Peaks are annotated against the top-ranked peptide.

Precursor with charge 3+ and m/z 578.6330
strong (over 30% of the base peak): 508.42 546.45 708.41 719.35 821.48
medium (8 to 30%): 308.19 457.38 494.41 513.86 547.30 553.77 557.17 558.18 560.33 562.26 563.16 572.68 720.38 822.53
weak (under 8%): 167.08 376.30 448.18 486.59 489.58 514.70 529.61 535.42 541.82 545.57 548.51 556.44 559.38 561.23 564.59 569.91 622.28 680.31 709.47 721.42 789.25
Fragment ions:
ion	m/z
y4	535.42
y5 +S	622.28
y6 +P	719.35
y7^2 +H[Carbamidomethyl]	457.38
y8^2 +I	513.86
b4	708.41
b5 +I	821.48
b6^2 +H[Carbamidomethyl]	508.42
b7^2 +P	557.17
precursor-H2O^3	572.68
b4 13C	709.47
y6 13C	720.38
b5 13C	822.53
Shortlist: {"[TMT6plex]-FTTEIH[Carbamidomethyl]PSC[Carbamidomethyl]VTR": "90%"}
Molecular formula: C72[13C]4H121N20[15N]O23S; Mass error: +0.1 ppm; Neutral mass: 1732.877 Da

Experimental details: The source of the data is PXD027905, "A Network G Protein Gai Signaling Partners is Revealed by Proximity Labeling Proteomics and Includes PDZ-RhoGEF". The specimen is from Homo sapiens. Digestion: trypsin. Tandem mass spectra were obtained on Orbitrap Fusion by means of CID fragmentation. Low-resolution MS/MS; allow 0.5 m/z on fragment masses.